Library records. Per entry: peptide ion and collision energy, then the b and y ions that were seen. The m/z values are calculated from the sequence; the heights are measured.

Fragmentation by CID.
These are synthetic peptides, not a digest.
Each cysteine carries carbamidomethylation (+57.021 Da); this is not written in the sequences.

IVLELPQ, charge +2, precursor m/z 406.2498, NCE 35
147.076 = 7 <y1>
213.160 = 29 <b2>
244.129 = 100 <y2>
326.244 = 17 <b3>
357.213 = 38 <y3>
455.286 = 50 <b4>
486.256 = 3 <y4>
568.370 = 84 <b5>
599.340 = 87 <y5>
665.423 = 12 <b6>
698.408 = 15 <y6>

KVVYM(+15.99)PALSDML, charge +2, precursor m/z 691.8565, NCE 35
228.171 = 1 <b2>
263.142 = 5 <y2>
327.239 = 5 <b3>
378.169 = 2 <y3>
403.217 = 2 <b7(2+)>
459.760 = 9 <b8(2+)>
465.201 = 10 <y4>
490.302 = 9 <b4>
503.276 = 2 <b9(2+)>
560.789 = 27 <b10(2+)>
578.285 = 10 <y5>
626.309 = 100 <b11(2+)>
637.338 = 42 <b5>
649.323 = 7 <y6>
734.391 = 1 <b6>
746.375 = 34 <y7>
805.428 = 10 <b7>
893.411 = 7 <y8>
918.512 = 32 <b8>
1005.544 = 8 <b9>
1056.474 = 10 <y9>
1120.571 = 24 <b10>
1155.542 = 3 <y10>
1251.611 = 4 <b11>
1254.611 = 3 <y11>

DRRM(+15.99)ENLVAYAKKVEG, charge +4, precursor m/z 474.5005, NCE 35
143.417 = 1 <b3(3+)>
187.452 = 8 <y5(3+)>
192.429 = 1 <b4(3+)>
205.082 = 2 <y2>
211.131 = 2 <y6(3+)>
235.443 = 3 <b5(3+)>
265.485 = 1 <y7(3+)>
272.135 = 3 <b2>
273.457 = 1 <b6(3+)>
280.674 = 3 <y5(2+)>
288.140 = 2 <b4(2+)>
289.164 = 2 <y8(3+)>
304.150 = 1 <y3>
311.152 = 2 <b7(3+)>
316.192 = 9 <y6(2+)>
322.187 = 1 <y9(3+)>
344.175 = 6 <b8(3+)>
352.661 = 4 <b5(2+)>
367.854 = 2 <b9(3+)>
397.724 = 11 <y7(2+)>
397.896 = 11 <y11(3+)>
409.682 = 18 <b6(2+)>
422.208 = 2 <b10(3+)>
428.236 = 7 <b3>
432.245 = 12 <y4>
433.243 = 13 <y8(2+)>
445.887 = 100 <b11(3+)>
466.224 = 49 <b7(2+)>
482.777 = 1 <y9(2+)>
488.586 = 1 <b12(3+)>
515.759 = 26 <b8(2+)>
531.284 = 7 <b13(3+)>
539.319 = 5 <y10(2+)>
541.956 = 6 <y14(3+)>
551.277 = 60 <b9(2+)>
560.340 = 21 <y5>
564.307 = 16 <b14(3+)>
575.272 = 3 <b4>
593.989 = 1 <y15(3+)>
596.340 = 6 <y11(2+)>
607.321 = 13 <b15(3+)>
631.377 = 23 <y6>
632.809 = 33 <b10(2+)>
660.862 = 1 <y12(2+)>
668.327 = 15 <b11(2+)>
704.314 = 1 <b5>
732.375 = 6 <b12(2+)>
734.379 = 1 <y13(2+)>
794.441 = 8 <y7>
796.422 = 1 <b13(2+)>
812.430 = 1 <y14(2+)>
818.357 = 1 <b6>
845.956 = 1 <b14(2+)>
865.478 = 6 <y8>
890.480 = 1 <y15(2+)>
931.441 = 1 <b7>
964.546 = 1 <y9>
1101.547 = 1 <b9>

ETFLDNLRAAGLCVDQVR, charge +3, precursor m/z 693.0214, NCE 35
231.098 = 3 <b2>
259.140 = 1 <y4(2+)>
274.187 = 10 <y2>
308.674 = 3 <y5(2+)>
378.166 = 4 <b3>
388.690 = 26 <y6(2+)>
402.246 = 13 <y3>
445.232 = 27 <y7(2+)>
473.742 = 21 <y8(2+)>
491.250 = 3 <b4>
495.256 = 2 <b8(2+)>
509.261 = 6 <y9(2+)>
517.273 = 72 <y4>
530.775 = 5 <b9(2+)>
544.779 = 6 <y10(2+)>
566.293 = 11 <b10(2+)>
594.804 = 9 <b11(2+)>
606.277 = 2 <b5>
616.341 = 83 <y5>
622.830 = 22 <y11(2+)>
651.346 = 21 <b12(2+)>
679.372 = 17 <y12(2+)>
720.320 = 1 <b6>
731.361 = 16 <b13(2+)>
736.394 = 31 <y13(2+)>
776.372 = 100 <y6>
780.896 = 10 <b14(2+)>
793.907 = 82 <y14(2+)>
833.404 = 2 <b7>
838.409 = 4 <b15(2+)>
850.449 = 38 <y15(2+)>
889.456 = 10 <y7>
902.438 = 7 <b16(2+)>
923.983 = 60 <y16(2+)>
946.477 = 52 <y8>
974.507 = 3 <y17(2+)>
989.505 = 4 <b8>
1017.515 = 4 <y9>
1060.542 = 2 <b9>
1088.552 = 4 <y10>
1131.579 = 4 <b10>
1188.601 = 4 <b11>
1301.685 = 3 <b12>
1357.737 = 1 <y12>
1461.715 = 1 <b13>

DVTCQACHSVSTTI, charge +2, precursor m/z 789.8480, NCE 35
233.150 = 5 <y2>
316.150 = 4 <b3>
334.197 = 7 <y3>
421.229 = 20 <y4>
476.181 = 1 <b4>
486.687 = 2 <b8(2+)>
488.232 = 1 <y9(2+)>
520.298 = 1 <y5>
530.203 = 3 <b9(2+)>
552.261 = 2 <y10(2+)>
579.737 = 15 <b10(2+)>
604.240 = 5 <b5>
607.330 = 10 <y6>
623.253 = 20 <b11(2+)>
632.276 = 8 <y11(2+)>
675.277 = 29 <b6>
682.800 = 22 <y12(2+)>
724.301 = 80 <b13(2+)>
732.334 = 52 <y13(2+)>
744.389 = 11 <y7>
835.307 = 4 <b7>
904.419 = 7 <y8>
972.366 = 2 <b8>
975.456 = 5 <y9>
1059.398 = 5 <b9>
1103.515 = 2 <y10>
1158.467 = 100 <b10>
1245.499 = 40 <b11>
1263.546 = 1 <y11>
1346.546 = 29 <b12>
1364.593 = 1 <y12>

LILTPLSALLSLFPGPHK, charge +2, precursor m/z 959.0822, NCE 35
284.172 = 1 <y2>
340.259 = 4 <b3>
381.224 = 3 <y3>
438.246 = 9 <y4>
441.307 = 13 <b4>
498.287 = 1 <y9(2+)>
535.299 = 88 <y5>
538.360 = 2 <b5>
590.348 = 2 <y11(2+)>
651.444 = 7 <b6>
682.367 = 83 <y6>
690.406 = 5 <y13(2+)>
738.932 = 60 <y14(2+)>
789.456 = 29 <y15(2+)>
795.451 = 37 <y7>
809.513 = 21 <b8>
845.998 = 31 <y16(2+)>
882.483 = 83 <y8>
902.540 = 17 <y17(2+)>
922.597 = 23 <b9>
995.567 = 42 <y9>
1035.681 = 22 <b10>
1108.651 = 28 <y10>
1122.713 = 5 <b11>
1179.688 = 23 <y11>
1235.797 = 10 <b12>
1266.720 = 22 <y12>
1379.805 = 6 <y13>
1382.866 = 19 <b13>
1476.857 = 100 <y14>
1577.905 = 10 <y15>
1690.989 = 3 <y16>
1771.052 = 3 <b17>
1804.073 = 1 <y17>

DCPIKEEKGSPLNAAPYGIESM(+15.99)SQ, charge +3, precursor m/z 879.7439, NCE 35
276.065 = 3 <b2>
372.173 = 1 <b6(2+)>
373.118 = 1 <b3>
381.144 = 1 <y3>
468.176 = 5 <y4>
486.202 = 3 <b4>
500.742 = 1 <b8(2+)>
529.253 = 1 <b9(2+)>
572.769 = 3 <b10(2+)>
597.218 = 7 <y5>
614.297 = 1 <b5>
621.295 = 1 <b11(2+)>
677.837 = 5 <b12(2+)>
710.303 = 2 <y6>
734.859 = 5 <b13(2+)>
743.339 = 3 <b6>
767.324 = 8 <y7>
770.377 = 19 <b14(2+)>
805.896 = 100 <b15(2+)>
854.422 = 4 <b16(2+)>
872.382 = 3 <b7>
883.425 = 1 <y17(2+)>
930.387 = 1 <y8>
935.954 = 16 <b17(2+)>
947.946 = 3 <y18(2+)>
964.465 = 5 <b18(2+)>
1000.477 = 1 <b8>
1012.467 = 4 <y19(2+)>
1021.007 = 42 <b19(2+)>
1027.440 = 59 <y9>
1057.498 = 1 <b9>
1076.515 = 5 <y20(2+)>
1085.528 = 36 <b20(2+)>
1098.477 = 13 <y10>
1129.044 = 11 <b21(2+)>
1144.530 = 2 <b10>
1169.514 = 5 <y11>
1181.583 = 21 <y22(2+)>
1202.562 = 26 <b22(2+)>
1241.583 = 1 <b11>
1246.078 = 17 <b23(2+)>
1261.599 = 1 <y23(2+)>
1283.557 = 4 <y12>
1354.667 = 1 <b12>
1396.641 = 1 <y13>
1493.694 = 2 <y14>
1539.747 = 1 <b14>
1580.726 = 1 <y15>
1610.784 = 1 <b15>
1637.748 = 1 <y16>
1707.837 = 1 <b16>
1765.843 = 1 <y17>
1870.900 = 1 <b17>

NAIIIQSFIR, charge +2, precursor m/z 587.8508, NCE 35
175.119 = 2 <y1>
186.087 = 5 <b2>
288.203 = 8 <y2>
299.171 = 61 <b3>
325.685 = 1 <y5(2+)>
382.227 = 1 <y6(2+)>
412.255 = 29 <b4>
435.271 = 10 <y3>
438.769 = 1 <y7(2+)>
495.311 = 8 <y8(2+)>
522.303 = 19 <y4>
525.340 = 15 <b5>
530.829 = 3 <y9(2+)>
650.362 = 24 <y5>
653.398 = 9 <b6>
740.430 = 7 <b7>
763.446 = 58 <y6>
876.530 = 100 <y7>
887.499 = 6 <b8>
989.614 = 22 <y8>
1000.583 = 8 <b9>
1060.651 = 1 <y9>